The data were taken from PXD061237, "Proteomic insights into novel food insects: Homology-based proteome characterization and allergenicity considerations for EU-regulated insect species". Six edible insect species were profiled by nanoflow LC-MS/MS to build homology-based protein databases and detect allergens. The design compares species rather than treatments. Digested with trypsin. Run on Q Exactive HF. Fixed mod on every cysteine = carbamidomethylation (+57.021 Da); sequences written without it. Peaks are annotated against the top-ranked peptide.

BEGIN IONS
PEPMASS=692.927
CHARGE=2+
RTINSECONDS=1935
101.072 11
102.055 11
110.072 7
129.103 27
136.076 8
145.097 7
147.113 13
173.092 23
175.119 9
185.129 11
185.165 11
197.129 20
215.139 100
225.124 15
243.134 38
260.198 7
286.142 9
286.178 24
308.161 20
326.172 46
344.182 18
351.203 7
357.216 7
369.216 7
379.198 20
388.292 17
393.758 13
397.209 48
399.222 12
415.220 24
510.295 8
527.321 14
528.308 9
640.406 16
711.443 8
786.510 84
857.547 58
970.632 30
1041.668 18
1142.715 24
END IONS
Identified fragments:
102.06 a1
129.10 y1-H2O
145.10 internal TA-CO
147.11 y1
173.09 internal TA
185.13 internal AL
215.14 a2
225.12 b2-H2O
243.13 b2
260.20 y2
286.14 internal PST
286.18 internal ITA
326.17 b3-H2O
344.18 b3
357.22 internal TALA
369.22 internal LAPS
388.29 y3
393.76 y7 2+
397.21 b4-H2O
399.22 internal PSTI
415.22 b4
510.30 b5-H2O
527.32 internal PSTIK
528.31 b5
640.41 internal PSTIKI
786.51 y7
857.55 y8
970.63 y9
1041.67 y10
1142.72 y11
Sequences that fit:
  EITALAPSTIKIK (almost certain)
Modifications: none | Formula: C63H113N15O19 | Monoisotopic mass: 1383.8337 Da | Bonds covered: 8 of 12 | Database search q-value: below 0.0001 | Measured neutral mass: 1383.839 Da